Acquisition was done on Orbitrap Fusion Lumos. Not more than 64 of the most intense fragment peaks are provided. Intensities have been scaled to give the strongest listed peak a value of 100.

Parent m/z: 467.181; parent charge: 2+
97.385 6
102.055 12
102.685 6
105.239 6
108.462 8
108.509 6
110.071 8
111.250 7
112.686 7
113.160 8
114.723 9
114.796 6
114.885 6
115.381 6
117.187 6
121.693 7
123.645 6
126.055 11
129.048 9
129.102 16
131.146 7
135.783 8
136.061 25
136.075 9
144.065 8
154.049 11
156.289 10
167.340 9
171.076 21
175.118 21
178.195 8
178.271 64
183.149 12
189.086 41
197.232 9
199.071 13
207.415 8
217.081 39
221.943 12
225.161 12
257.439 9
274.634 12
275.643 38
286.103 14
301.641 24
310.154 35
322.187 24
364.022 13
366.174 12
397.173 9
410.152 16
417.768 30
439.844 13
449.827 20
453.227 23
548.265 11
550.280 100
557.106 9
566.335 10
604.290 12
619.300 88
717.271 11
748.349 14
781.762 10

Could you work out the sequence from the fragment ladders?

Neutral mass 932.347 Da (precursor m/z 467.181, 2+).

For the y series, read from the C-terminus and start from water plus a proton (19.018):
y1 175.118: +156.100 = R
y2 322.187: +147.069 = F
y3 453.227: +131.040 = M
y4 550.280: +97.053 = P
y5 717.271: +166.991 = S(+79.97)
From the final y ion to the full peptide (MH+): 216.08 = a gap that may be D + T, or E + S (this step gives no order)

So far the sequence reads [gap 216.08]S[Phospho]PMFR, with masses in place of the unread parts.

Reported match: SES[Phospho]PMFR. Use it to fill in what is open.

216.08 = SE (calculated 216.075)
The peptide's calculated mass is 932.346 Da.

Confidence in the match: 0.99
Annotated peaks: y4 = 550.280, y5-98 = 619.300, a2 = 189.086, b2 = 217.081, y4(2+) = 275.643, y5-98(2+) = 310.154, y2 = 322.187, y3 = 453.227, y1 = 175.118, y6-98 = 748.349, b3-98 = 286.103, b2-18 = 199.071, immonium E = 102.055, y5 = 717.271